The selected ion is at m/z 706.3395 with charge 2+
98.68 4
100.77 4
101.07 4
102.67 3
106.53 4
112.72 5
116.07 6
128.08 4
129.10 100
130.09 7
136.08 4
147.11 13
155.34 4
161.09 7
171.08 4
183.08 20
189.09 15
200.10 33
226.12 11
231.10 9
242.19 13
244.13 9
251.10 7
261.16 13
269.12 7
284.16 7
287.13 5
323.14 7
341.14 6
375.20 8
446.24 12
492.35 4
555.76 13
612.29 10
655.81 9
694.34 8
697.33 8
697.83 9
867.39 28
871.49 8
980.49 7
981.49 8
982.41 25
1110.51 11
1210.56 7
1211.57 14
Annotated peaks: 129.10 y1-H2O | 130.09 y1-NH3 | 136.08 immonium Y | 147.11 y1 | 161.09 a2 | 171.08 b2-H2O | 189.09 b2 | 242.19 internal LK | 244.13 y2-NH3 | 261.16 y2 | 284.16 b3-H2O | 375.20 y3 | 446.24 y4 | 555.76 y9^2 | 612.29 y10^2 | 655.81 y11^2 | 697.33 prec-H2O^2 | 697.83 prec-NH3^2 | 982.41 y8 | 1110.51 y9
Best match: TSLKDYEEANNK
Confidence in the match: 0.99
PTMs: none | Intensity explained: 57% | Cleavages seen: 8 of 11 | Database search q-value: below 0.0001 | Neutral mass: 1410.664 Da | Residues the ladder does not order: D5-E8

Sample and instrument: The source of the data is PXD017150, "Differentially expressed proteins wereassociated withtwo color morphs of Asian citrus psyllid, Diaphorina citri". Organism(s): Diaphorina citri. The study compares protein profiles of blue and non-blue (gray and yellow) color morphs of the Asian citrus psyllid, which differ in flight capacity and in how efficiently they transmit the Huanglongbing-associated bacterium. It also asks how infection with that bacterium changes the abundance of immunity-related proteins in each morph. The proteins underwent trypsin digestion. These spectra were measured on Q Exactive.